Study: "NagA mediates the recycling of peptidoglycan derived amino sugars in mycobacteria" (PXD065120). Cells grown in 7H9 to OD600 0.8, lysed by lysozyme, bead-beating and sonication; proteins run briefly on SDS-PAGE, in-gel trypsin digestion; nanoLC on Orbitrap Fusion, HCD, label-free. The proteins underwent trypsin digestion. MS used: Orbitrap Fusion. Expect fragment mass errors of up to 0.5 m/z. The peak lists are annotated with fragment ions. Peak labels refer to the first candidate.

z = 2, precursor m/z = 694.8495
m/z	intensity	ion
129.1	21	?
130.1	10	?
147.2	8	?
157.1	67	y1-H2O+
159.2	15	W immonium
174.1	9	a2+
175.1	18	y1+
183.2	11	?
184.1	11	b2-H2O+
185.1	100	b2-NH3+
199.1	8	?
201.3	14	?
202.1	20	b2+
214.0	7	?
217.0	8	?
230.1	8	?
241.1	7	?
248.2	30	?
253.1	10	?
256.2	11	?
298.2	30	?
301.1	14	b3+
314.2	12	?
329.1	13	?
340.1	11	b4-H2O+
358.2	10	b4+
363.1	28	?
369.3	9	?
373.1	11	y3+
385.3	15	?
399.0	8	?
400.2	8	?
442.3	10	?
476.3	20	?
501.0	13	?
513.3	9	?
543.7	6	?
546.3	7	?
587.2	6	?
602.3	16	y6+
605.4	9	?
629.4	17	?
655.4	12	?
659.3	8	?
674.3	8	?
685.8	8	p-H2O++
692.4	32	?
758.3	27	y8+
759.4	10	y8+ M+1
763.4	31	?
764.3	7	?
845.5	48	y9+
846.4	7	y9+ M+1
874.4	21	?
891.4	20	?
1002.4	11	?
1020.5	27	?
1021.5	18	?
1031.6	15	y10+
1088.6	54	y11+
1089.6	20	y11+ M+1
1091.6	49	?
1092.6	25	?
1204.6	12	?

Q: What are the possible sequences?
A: NSVGWSGVTGAPTR - 99%

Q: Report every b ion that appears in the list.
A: b2, b3 and b4.

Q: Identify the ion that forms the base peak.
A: The identity of the m/z 185.1 peak is b2-NH3+: the first 2 residues (NS), charge 1+ after loss of ammonia.

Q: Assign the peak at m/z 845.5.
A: The identity of the m/z 845.5 peak is y9+: the last 9 residues (SGVTGAPTR), charge 1+.

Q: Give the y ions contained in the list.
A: y1, y3, y6, y8, y9, y10 and y11.